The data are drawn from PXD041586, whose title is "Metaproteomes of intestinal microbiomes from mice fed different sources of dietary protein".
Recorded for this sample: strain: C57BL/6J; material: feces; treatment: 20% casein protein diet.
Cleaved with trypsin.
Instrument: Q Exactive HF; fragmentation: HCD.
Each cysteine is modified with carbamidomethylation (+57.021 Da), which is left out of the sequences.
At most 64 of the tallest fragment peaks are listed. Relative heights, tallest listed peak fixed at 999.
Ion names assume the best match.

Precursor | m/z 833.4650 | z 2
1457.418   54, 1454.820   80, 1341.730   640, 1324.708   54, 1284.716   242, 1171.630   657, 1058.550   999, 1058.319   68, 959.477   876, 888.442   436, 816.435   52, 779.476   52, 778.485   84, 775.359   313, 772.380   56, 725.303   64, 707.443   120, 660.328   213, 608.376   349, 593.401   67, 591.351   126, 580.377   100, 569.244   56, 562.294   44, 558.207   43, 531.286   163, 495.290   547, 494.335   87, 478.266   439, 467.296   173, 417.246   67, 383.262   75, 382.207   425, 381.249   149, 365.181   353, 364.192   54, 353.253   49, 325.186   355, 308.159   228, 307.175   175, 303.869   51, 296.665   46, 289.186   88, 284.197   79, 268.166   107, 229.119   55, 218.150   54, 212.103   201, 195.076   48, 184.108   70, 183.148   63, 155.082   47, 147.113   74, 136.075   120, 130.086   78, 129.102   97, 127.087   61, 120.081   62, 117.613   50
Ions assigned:
y1+	147.11
y2+	218.15
y3+	289.19
y4+	417.25
y5+	531.29
y6+	660.33
y7+	775.36
y8+	888.44
y9+	959.48
y10+	1058.55
y11+	1171.63
y12+	1284.72
y13+	1341.73
y14+	1454.82
b2+	212.10
b3+	325.19
b4+	382.21
b5+	495.29
b6+	608.38
b7+	707.44
b8+	778.49
y1-H2O+	129.10
y1-NH3+	130.09
y13-NH3+	1324.71
b2-NH3+	195.08
b3-H2O+	307.18
b3-NH3+	308.16
b4-H2O+	364.19
b4-NH3+	365.18
b5-NH3+	478.27
b6-NH3+	591.35
a2+	184.11
a5+	467.30
a6+	580.38
int LD	229.12
int PLG	268.17
int LGL	284.20
int PLGL	381.25
int GLIV	383.26
int PLGLI	494.34
int PLGLIV	593.40
Best candidate: NPLGLIVALDENQAAK
How sure: secure
Mods: none
Molecular formula: C73H124N20O24
Share of listed intensity explained: 90%
Cleavages seen: 14 of 15
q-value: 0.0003
Precursor neutral mass: 1664.915 Da